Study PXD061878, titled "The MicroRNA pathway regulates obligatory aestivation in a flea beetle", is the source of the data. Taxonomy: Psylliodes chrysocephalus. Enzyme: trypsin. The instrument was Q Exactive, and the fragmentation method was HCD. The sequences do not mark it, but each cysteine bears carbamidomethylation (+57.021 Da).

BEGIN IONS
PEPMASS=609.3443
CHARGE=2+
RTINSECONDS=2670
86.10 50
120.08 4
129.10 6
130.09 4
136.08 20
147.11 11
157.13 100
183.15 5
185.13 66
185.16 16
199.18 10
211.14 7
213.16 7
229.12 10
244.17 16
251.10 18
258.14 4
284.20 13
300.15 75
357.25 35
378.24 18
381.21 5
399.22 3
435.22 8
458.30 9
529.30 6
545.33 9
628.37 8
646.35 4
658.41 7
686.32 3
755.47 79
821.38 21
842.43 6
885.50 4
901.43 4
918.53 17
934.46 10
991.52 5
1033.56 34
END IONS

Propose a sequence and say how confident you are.
ALDYPLSTPIK
Confidence in the match: 0.99

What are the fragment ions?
{"157.13": "a(2)+", "755.47": "y(7)+", "300.15": "b(3)+", "185.13": "b(2)+", "86.10": "immonium L/I", "357.25": "y(3)+", "1033.56": "y(9)+", "136.08": "immonium Y", "378.24": "y(7)++", "918.53": "y(8)+", "147.11": "y(1)+", "229.12": "int. LD", "545.33": "y(5)+", "458.30": "y(4)+", "211.14": "int. PL", "658.41": "y(6)+", "129.10": "y(1)-H2O+", "183.15": "int. PL-CO", "130.09": "y(1)-NH3+", "399.22": "int. PLST"}

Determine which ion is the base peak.
Ion: a(2)+. m/z: 157.13. Corresponds to the first 2 residues (AL), charge 1+, minus CO.

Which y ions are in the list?
y1, y3, y4, y5, y6, y7, y8 and y9.

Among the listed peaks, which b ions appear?
b2 and b3.

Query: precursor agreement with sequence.
The expected m/z is 609.3424, making the error +3.0 ppm.